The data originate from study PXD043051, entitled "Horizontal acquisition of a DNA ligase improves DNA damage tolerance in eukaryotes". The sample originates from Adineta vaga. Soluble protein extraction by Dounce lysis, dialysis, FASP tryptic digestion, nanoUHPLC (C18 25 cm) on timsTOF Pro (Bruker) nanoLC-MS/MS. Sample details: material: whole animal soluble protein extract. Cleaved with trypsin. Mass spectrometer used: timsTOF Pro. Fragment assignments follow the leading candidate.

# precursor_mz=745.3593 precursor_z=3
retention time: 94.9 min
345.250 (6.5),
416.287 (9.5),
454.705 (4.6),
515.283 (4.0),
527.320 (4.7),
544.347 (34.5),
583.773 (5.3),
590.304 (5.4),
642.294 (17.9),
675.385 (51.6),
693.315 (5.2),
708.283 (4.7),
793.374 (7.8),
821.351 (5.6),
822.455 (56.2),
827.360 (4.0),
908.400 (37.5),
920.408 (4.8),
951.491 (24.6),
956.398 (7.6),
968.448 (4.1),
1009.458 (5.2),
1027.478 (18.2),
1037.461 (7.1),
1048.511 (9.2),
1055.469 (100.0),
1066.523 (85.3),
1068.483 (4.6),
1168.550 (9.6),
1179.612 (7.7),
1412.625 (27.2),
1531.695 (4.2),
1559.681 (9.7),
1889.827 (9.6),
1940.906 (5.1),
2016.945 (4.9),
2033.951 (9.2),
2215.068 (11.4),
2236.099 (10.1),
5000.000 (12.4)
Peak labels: 1055.469 -> b9, 1066.523 -> y9, 822.455 -> y7, 675.385 -> y6, 908.400 -> b8, 544.347 -> y5, 1412.625 -> b12, 951.491 -> y8, 1027.478 -> a9, 642.294 -> b11^2, 1559.681 -> b13, 1168.550 -> b10, 1889.827 -> b16, 416.287 -> y4, 2033.951 -> y17, 1048.511 -> y9-H2O, 793.374 -> b7, 1179.612 -> y10, 1037.461 -> b9-H2O, 345.250 -> y3, 590.304 -> y10^2, 527.320 -> y5-NH3, 454.705 -> b8^2, 1531.695 -> a13, 515.283 -> b5
Best candidate: VTGKEYDDFIDEFMQAVVK
ID confidence: confident, 99%
Competing matches: none close
Mods: none; Chemical formula: C101H152N22O33S; Theoretical neutral mass: 2233.0613 Da; Precursor mass error: -2.3 ppm; Backbone bonds with an ion: 12 of 18; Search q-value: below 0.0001; Order not fixed by the main ion series: V1-T2, G3-E5, Y6-D7, V17-K19